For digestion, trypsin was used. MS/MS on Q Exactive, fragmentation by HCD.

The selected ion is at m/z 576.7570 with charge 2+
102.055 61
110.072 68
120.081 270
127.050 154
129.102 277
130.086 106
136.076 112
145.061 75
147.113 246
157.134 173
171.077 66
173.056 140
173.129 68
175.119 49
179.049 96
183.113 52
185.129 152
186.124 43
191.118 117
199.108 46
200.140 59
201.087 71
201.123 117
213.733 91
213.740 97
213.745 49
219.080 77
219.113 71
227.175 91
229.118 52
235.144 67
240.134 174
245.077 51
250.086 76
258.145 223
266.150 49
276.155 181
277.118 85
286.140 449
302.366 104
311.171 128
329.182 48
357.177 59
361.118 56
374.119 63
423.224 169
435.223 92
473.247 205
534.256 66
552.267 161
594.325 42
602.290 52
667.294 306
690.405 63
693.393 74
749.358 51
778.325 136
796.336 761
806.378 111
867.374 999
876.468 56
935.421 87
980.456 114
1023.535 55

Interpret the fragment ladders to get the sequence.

Precursor (2+) at m/z 576.7570: neutral mass 1151.499 Da.

The y ladder begins at 19.018 (water plus a proton) and is read from the C-terminus:
y1 147.113: +128.095 = K
y2 276.155: +129.042 = E
y3 423.224: +147.069 = F
y4 552.267: +129.043 = E
y5 667.294: +115.027 = D
y6 796.336: +129.042 = E
y7 867.374: +71.038 = A
y8 980.456: +113.082 = L/I
Intact peptide (MH+) less the final y ion: 172.05 = perhaps D + G (order unknown)

Starting from a proton (1.007), the b series reads from the N-terminus:
b2 173.056: +172.049 = perhaps D + G (order unknown)
b3 286.140: +113.084 = L/I
b4 357.177: +71.037 = A

Result: <172.049>LAEDEFEK, incomplete where a mass is shown. Leu and Ile weigh the same, so both are written L.

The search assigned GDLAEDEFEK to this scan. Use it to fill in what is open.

GD accounts for the 172.049 gap (calc. 172.048).
Whole peptide: calculated 1151.498 Da, measured 1151.499.

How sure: very high
Interpreted peaks: 147.11 [y1], 276.16 [y2], 423.22 [y3], 552.27 [y4], 667.29 [y5], 796.34 [y6], 867.37 [y7], 980.46 [y8], 173.06 [b2], 286.14 [b3], 357.18 [b4], 129.10 [y1-H2O], 130.09 [y1-NH3], 534.26 [y4-H2O], 778.33 [y6-H2O], 145.06 [a2], 258.15 [a3], 329.18 [a4], 157.13 [internal LA-CO], 185.13 [internal LA], 201.09 [internal AE], 201.12 [internal DL-CO], 229.12 [internal DL], 245.08 [internal ED], 277.12 [internal EF], 374.12 [internal EDE], 102.06 [E immonium], 120.08 [F immonium]